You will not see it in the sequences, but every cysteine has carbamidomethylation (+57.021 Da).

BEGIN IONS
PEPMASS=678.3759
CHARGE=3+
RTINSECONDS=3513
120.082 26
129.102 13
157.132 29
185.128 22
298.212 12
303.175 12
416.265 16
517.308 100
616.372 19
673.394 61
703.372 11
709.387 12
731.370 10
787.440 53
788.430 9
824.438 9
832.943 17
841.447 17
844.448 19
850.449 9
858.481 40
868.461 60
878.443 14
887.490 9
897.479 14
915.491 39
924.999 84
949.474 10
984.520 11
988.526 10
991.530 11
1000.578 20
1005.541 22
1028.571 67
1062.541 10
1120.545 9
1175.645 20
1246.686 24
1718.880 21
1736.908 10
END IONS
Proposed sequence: AIIASDRSTLFANGVTLAGR, probability 99%
Theoretical neutral mass: 2032.1065 Da | Precursor mass error: -0.3 ppm | Explained intensity: 85% | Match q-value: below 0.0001 | Observed mass: 2032.106 Da
Marked peaks: 120.082 immonium F; 157.132 a2; 185.128 b2; 298.212 b3; 303.175 y3; 416.265 y4; 517.308 y5; 616.372 y6; 673.394 y7; 709.387 b14++; 787.440 y8; 824.438 y16-NH3++; 832.943 y16++; 841.447 y9-NH3; 858.481 y9; 868.461 y17++; 887.490 a9; 897.479 b9-H2O; 915.491 b9; 924.999 y18++; 988.526 y10-NH3; 1000.578 a10; 1005.541 y10; 1028.571 b10; 1175.645 b11; 1246.686 b12; 1718.880 y17-NH3

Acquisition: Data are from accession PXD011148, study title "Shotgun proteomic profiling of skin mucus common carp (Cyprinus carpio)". The sample derives from Cyprinus carpio. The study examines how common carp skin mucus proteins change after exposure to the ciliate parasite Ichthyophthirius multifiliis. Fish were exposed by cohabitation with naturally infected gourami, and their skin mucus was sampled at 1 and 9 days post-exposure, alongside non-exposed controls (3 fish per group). Mucus solubilized in urea/thiourea/CHAPS lysis buffer, sonicated; 1D SDS-PAGE, silver staining, in-gel trypsin digestion; nano-LC on a 25 cm PepMap C18 column, TripleTOF 5600+ with IDA library runs and SWATH quantification. Sample conditions: material: skin mucus; treatment: non-exposed control; group: non-exposed control. Proteolysis: trypsin. Instrument | TripleTOF 5600.